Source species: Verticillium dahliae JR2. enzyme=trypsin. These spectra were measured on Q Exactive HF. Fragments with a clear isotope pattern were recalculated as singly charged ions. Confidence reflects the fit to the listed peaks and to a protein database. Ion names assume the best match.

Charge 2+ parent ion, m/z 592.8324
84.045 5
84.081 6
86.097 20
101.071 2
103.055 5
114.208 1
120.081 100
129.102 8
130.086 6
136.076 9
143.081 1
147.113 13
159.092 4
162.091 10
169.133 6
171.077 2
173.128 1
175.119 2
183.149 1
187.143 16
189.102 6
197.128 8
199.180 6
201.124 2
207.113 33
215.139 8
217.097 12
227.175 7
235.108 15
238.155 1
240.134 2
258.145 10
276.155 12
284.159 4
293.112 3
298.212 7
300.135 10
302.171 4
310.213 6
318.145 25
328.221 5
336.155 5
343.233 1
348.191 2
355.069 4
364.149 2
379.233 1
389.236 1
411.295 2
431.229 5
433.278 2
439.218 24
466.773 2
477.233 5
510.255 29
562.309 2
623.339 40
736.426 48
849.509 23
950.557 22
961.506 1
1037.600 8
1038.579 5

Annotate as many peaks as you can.
E-H2O immonium (84.045), K-NH3 immonium (84.081), L/I immonium (86.097), F immonium (120.081), y(1)-H2O (129.102), y(1)-NH3 (130.086), Y immonium (136.076), y(1) (147.113), internal-TL-CO (187.143), internal-TL-H2O (197.128), internal-LL-CO (199.180), a(2) (207.113), internal-TL (215.139), b(2)-H2O (217.097), internal-LL (227.175), b(2) (235.108), y(2)-H2O (258.145), y(2) (276.155), internal-STL-H2O (284.159), internal-YE (293.112), internal-LLA (298.212), internal-STL (302.171), internal-TLL-H2O (310.213), b(3)-H2O (318.145), internal-TLL (328.221), b(3) (336.155), internal-LAY (348.191), internal-AYE (364.149), internal-LLLA (411.295), b(4)-H2O (431.229), y(3) (439.218), y(8)-H2O 2+ (466.773), internal-LAYE (477.233), y(4) (510.255), y(5) (623.339), y(6) (736.426), y(7) (849.509), y(8) (950.557)

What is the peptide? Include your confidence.
FSTLLLAYEK
How sure: 99%

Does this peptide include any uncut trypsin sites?
It has none.

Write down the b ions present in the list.
b2 and b3.

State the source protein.
FAS1 domain-containing protein (BJF96_g4005, A0AA44WN46), residues 251 to 260; the same sequence is also encoded elsewhere (other genes: 1).

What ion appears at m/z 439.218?
m/z 439.218 corresponds to y(3), i.e. the last 3 residues (YEK), charge 1+.